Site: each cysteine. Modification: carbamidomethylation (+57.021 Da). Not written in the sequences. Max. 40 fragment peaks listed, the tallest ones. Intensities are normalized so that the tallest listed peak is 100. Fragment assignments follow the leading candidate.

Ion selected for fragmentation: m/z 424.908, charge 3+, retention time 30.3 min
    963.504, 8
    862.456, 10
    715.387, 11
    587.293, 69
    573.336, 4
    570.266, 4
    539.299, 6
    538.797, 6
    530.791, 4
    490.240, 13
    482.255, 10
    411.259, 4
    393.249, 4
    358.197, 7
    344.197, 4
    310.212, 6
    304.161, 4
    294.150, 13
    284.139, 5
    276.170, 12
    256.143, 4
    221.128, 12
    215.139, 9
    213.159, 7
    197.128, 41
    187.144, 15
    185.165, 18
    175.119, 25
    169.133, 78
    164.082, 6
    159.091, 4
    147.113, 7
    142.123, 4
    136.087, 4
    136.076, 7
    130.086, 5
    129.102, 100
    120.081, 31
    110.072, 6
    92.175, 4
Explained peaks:
mz,ion
175.119,y(1) +R
304.161,y(2) +E
490.240,y(3) +W
587.293,y(4) +P
294.150,y(4)^2+
715.387,y(5) +K
358.197,y(5)^2+
862.456,y(6) +F
963.504,y(7) +T
482.255,y(7)^2+
538.797,y(8)^2+ +I
197.128,b(2) +PV
310.212,b(3) +I
411.259,b(4) +T
570.266,y(4)-NH3
393.249,b(4)-H2O
169.133,a(2)
185.165,int VI-CO
187.144,int IT-CO
213.159,int VI
215.139,int IT
256.143,int PW-CO
276.170,int FK
284.139,int PW
120.081,immonium F
159.091,immonium W
539.299,y(8)^2+ iso1
Shortlist:
1) PVITFKPWER (very high)
Mods: none
Elemental formula: C62H93N15O14
Calculated mass: 1271.7026 Da
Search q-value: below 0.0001
Protein: Methyl-accepting chemotaxis protein (VSAL_I2678, B6ELZ9)
Taxon: Aliivibrio salmonicida
Neutral mass: 1271.702 Da
Residues whose order the peaks leave open: P1-V2

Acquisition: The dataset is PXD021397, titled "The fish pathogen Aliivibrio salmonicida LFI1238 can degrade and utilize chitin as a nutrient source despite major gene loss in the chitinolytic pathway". The sample is from Aliivibrio salmonicida LFI1238. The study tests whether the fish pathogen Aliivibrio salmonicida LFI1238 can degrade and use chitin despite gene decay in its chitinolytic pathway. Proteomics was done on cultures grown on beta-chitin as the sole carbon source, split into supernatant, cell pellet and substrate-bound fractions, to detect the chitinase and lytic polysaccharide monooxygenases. Recorded for this sample: strain: LFI1238; medium: minimal medium with 1% beta-chitin as sole carbon source; time: mid-exponential phase. Enzyme used for proteolysis: trypsin. Setup: Q Exactive, HCD.